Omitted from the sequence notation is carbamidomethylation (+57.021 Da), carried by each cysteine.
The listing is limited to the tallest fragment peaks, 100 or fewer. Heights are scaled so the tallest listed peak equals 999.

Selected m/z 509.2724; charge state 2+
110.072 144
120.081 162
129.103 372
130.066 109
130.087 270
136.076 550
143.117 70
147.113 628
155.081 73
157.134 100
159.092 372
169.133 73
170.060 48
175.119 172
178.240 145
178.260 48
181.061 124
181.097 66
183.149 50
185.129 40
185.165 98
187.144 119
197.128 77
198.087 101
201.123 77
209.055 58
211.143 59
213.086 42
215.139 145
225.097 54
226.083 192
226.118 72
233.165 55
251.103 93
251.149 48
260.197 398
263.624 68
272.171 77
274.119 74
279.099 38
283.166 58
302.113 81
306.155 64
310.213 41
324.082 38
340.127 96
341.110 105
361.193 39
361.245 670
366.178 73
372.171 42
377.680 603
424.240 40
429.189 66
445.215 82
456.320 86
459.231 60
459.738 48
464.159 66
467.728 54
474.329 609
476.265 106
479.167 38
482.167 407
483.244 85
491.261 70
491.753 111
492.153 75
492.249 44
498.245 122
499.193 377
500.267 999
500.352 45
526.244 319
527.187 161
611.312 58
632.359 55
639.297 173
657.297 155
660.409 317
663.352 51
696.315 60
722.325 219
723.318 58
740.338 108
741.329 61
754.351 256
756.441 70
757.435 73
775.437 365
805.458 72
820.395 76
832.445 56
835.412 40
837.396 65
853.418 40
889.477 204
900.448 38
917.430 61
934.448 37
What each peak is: 500.267 precursor-H2O++, 361.245 y3, 147.113 y1, 474.329 y4, 260.197 y2, 129.103 y1-H2O, 159.092 imm(W), 775.437 y6, 660.409 y5, 130.087 y1-NH3, 889.477 y7, 226.083 b2-NH3, 527.187 b4-NH3, 657.297 b5, 215.139 internal LT, 187.144 internal LT-CO, 740.338 b6-H2O, 341.110 b3-NH3, 340.127 b3-H2O, 456.320 y4-H2O, 302.113 internal DW, 197.128 internal LT-H2O, 274.119 internal DW-CO, 225.097 b2-H2O, 853.418 b7-H2O
Top hit: QNDWLTLK [99%]
PTMs: none; Theoretical neutral mass: 1016.5291 Da; Explained intensity: 47%; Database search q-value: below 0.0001; Residues the ladder does not order: none

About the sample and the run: The analysed material came from Moorella thermoacetica ATCC 39073. Conditions of this sample: strain: ATCC 39073. Digestion of the proteins employed trypsin. Data were collected with HCD fragmentation on Orbitrap Fusion Lumos.